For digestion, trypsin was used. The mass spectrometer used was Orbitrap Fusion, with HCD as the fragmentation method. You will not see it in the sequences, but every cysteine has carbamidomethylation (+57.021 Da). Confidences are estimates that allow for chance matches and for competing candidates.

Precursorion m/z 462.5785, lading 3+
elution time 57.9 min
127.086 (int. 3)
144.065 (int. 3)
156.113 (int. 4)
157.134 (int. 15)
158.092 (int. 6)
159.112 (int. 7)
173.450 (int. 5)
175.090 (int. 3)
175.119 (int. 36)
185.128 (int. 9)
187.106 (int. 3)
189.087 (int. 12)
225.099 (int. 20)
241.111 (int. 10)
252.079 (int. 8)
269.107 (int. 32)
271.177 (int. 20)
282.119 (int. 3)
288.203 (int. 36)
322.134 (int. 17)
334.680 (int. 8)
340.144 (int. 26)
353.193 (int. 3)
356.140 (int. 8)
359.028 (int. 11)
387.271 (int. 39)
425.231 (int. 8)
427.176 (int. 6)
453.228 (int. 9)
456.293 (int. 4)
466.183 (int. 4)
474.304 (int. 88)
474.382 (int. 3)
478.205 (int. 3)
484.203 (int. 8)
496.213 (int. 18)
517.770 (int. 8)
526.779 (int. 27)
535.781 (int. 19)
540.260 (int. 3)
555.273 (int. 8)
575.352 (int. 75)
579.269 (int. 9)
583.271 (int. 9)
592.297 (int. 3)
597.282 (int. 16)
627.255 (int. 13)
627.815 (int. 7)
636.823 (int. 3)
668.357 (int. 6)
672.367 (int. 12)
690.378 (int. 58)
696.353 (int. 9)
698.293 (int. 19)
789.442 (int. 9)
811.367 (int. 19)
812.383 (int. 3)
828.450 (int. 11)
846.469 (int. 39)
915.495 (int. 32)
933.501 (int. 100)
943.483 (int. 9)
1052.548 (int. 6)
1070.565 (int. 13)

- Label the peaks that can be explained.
  y1 +R = 175.12, y2 +L = 288.20, y3 +V = 387.27, y4 +S = 474.30, y5 +T = 575.35, y6 +D = 690.38, y7 +V = 789.44, y8 +G = 846.47, y9 +S = 933.50, y10 +H = 1070.57, y10^2 = 535.78, y12^2 +AM = 636.82, b2 +IA = 185.13, b4 +MH = 453.23, b5 +S = 540.26, b6 +G = 597.28, b7 +V = 696.35, y1-17 = 158.09, y2-17 = 271.18, y4-18 = 456.29, y6-18 = 672.37, y8-18 = 828.45, y9-18 = 915.50, y10-18 = 1052.55, y10-18^2 = 526.78, y11-18^2 = 592.30, y12-18^2 = 627.82, b6-18 = 579.27, a2 = 157.13, a4 = 425.23, a7 = 668.36, int(SV-28) = 159.11, int(SV) = 187.11, int(TS) = 189.09, int(HS) = 225.10, int(MH-28) = 241.11, int(MH) = 269.11, int(HSG) = 282.12, int(AMH) = 340.14, int(MHS) = 356.14, int(AMHS) = 427.18

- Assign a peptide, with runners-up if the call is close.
  IAMHSGVDTSVLR 0.99

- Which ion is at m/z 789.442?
  The ion y7 gives the peak at m/z 789.442; it corresponds to the last 7 residues (VDTSVLR), charge 1+.